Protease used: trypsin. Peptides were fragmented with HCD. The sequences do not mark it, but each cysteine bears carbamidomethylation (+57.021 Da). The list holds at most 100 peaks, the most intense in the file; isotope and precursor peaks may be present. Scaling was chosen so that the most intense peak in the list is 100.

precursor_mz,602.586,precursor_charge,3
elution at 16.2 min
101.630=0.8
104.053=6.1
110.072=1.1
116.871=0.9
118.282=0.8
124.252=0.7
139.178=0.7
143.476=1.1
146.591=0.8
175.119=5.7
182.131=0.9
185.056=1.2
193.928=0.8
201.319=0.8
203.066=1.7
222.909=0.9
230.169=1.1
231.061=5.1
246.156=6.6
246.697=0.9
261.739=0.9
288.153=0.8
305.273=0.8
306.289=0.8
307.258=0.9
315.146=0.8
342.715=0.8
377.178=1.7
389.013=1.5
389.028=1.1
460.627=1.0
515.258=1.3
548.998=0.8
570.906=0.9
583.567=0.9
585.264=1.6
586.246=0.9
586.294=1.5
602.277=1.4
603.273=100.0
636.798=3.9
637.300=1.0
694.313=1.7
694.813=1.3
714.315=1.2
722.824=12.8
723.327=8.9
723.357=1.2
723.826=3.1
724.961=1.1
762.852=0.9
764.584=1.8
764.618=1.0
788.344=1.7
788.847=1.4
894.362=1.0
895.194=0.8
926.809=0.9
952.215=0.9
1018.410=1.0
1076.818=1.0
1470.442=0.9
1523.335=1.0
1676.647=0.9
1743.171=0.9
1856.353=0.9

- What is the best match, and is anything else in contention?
    DDMGDEQRGSEAGPDAR - 0.99

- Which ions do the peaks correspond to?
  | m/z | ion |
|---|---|
| 175.119 | y1 |
| 246.156 | y2 |
| 515.258 | y5 |
| 586.294 | y6 |
| 636.798 | y12 2+ |
| 694.313 | y13 2+ |
| 722.824 | y14 2+ |
| 788.344 | y15 2+ |
| 231.061 | b2 |
| 714.315 | y14-NH3 2+ |
| 203.066 | a2 |
| 104.053 | imm(M) |
| 637.300 | y12 2+ 13C |
| 694.813 | y13 2+ 13C |
| 723.327 | y14 2+ 13C |
| 723.826 | y14 2+ 13C2 |
| 788.847 | y15 2+ 13C |

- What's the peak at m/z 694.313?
  What appears at m/z 694.313 is y13 2+, namely the last 13 residues (DEQRGSEAGPDAR), charge 2+.

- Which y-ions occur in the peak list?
  y1, y2, y5, y6, y12, y13, y14 and y15.